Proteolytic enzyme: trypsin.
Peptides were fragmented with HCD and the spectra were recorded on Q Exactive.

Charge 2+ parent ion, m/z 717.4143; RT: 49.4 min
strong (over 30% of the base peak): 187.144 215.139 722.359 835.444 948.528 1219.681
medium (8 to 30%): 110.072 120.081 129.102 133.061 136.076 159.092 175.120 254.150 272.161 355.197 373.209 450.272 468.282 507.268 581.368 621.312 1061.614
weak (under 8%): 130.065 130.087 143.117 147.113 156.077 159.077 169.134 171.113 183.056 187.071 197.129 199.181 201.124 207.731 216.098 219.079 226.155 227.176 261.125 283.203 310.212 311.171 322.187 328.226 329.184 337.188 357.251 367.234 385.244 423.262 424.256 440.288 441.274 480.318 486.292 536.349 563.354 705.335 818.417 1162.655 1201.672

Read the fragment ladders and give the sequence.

The precursor ion (m/z 717.4143, charge 2+) has a neutral mass of 1432.814 Da.

y fragments, read from the C-terminus, starting with one water and one proton (19.018):
y1 175.120: +156.102 = R
y2 322.187: +147.067 = F
y4 507.268: +185.081 = a gap that fits A + N, or G + Q (order open)
y5 621.312: +114.044 = N
y6 722.359: +101.047 = T
y7 835.444: +113.085 = L/I
y8 948.528: +113.084 = L/I
y9 1061.614: +113.086 = L/I
y10 1162.655: +101.041 = T
y11 1219.681: +57.026 = G
Whole peptide (MH+) minus the last y ion: 214.14 = a gap that fits L/I + T (order open)

From the N-terminus, the b series, with one proton (1.007) as its origin:
b2 215.139: +214.132 = a gap that fits L/I + T (order open)
b3 272.161: +57.022 = G
b4 373.209: +101.048 = T
b5 486.292: +113.083 = L/I

Reading, N- to C-terminus: <gap 214.132>GTLLLTN<gap 185.081>FR (unresolved stretches are given as masses). L is written for L/I.

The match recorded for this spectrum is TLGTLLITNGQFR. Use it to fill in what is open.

214.132 = TL (calculated 214.132)
185.081 = GQ (calculated 185.080)
Its calculated mass is 1432.804 Da, and the precursor gives 1432.814.

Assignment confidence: 99%
Peak labels:
175.120  y1
322.187  y2
507.268  y4
621.312  y5
722.359  y6
835.444  y7
948.528  y8
1061.614  y9
1162.655  y10
1219.681  y11
215.139  b2
272.161  b3
373.209  b4
486.292  b5
705.335  y6-NH3
818.417  y7-NH3
1201.672  y11-H2O
197.129  b2-H2O
254.150  b3-H2O
355.197  b4-H2O
468.282  b5-H2O
581.368  b6-H2O
187.144  a2
143.117  internal-LG-CO
159.077  internal-GT
171.113  internal-LG
199.181  internal-LL-CO
216.098  internal-TN
227.176  internal-LL
310.212  internal-TLL-H2O
311.171  internal-ITN-H2O
328.226  internal-TLL
329.184  internal-ITN
385.244  internal-LGTL
120.081  imm. F